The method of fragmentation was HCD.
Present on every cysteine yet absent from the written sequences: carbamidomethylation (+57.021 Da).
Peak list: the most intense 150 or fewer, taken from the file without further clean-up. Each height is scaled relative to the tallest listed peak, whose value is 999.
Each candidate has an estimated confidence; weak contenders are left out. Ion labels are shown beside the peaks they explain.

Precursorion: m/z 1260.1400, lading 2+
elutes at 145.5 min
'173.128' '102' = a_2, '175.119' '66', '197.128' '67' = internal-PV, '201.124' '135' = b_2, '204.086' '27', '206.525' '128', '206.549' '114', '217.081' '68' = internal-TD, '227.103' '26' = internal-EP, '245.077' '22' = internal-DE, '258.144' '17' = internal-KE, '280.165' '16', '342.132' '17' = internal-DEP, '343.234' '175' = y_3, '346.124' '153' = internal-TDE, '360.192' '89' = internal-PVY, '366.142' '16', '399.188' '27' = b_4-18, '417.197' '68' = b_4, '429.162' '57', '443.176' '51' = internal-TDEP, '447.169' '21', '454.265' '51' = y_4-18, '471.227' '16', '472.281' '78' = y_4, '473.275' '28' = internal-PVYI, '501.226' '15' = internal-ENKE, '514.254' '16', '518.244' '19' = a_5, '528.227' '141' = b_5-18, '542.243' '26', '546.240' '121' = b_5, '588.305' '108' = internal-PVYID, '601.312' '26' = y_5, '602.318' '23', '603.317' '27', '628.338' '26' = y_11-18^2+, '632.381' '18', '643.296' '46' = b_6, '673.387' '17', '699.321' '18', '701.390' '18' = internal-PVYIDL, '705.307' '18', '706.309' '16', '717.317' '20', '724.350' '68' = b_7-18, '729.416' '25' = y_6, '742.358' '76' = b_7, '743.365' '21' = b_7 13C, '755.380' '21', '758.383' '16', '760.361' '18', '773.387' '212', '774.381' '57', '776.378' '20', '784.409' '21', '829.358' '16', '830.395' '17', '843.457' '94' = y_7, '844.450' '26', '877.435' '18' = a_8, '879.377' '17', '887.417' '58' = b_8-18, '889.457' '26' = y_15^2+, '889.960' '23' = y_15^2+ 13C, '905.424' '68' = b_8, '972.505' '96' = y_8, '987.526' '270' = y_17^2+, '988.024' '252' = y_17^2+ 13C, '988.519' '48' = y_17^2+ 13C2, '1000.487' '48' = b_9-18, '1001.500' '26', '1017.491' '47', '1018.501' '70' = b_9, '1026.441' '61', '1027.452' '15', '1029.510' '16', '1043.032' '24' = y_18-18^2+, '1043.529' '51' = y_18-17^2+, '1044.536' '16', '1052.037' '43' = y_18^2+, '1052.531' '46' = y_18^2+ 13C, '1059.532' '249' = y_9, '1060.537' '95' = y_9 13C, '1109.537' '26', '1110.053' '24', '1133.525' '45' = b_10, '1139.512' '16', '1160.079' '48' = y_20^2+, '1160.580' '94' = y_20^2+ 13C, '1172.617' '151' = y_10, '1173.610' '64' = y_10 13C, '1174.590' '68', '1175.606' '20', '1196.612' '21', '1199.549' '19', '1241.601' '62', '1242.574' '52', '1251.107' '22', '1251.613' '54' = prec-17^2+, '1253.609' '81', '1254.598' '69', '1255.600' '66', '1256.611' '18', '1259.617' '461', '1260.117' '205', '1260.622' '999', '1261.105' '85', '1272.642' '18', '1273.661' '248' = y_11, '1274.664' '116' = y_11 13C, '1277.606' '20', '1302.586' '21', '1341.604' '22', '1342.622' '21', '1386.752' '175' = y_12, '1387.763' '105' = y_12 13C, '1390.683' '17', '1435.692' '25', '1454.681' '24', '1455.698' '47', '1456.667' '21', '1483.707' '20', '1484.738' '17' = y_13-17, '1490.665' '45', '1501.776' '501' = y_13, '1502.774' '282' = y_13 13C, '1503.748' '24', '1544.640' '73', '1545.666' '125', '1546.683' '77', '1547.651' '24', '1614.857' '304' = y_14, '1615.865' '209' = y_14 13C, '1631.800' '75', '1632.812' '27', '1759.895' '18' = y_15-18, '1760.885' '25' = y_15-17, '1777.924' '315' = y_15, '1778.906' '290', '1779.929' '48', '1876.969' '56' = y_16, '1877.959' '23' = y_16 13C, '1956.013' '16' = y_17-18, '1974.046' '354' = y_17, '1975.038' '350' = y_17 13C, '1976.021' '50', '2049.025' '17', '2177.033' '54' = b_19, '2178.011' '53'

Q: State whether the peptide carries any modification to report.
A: No.

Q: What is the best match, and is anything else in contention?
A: TVTDEPVYIDLTLSENKEEPVK 0.99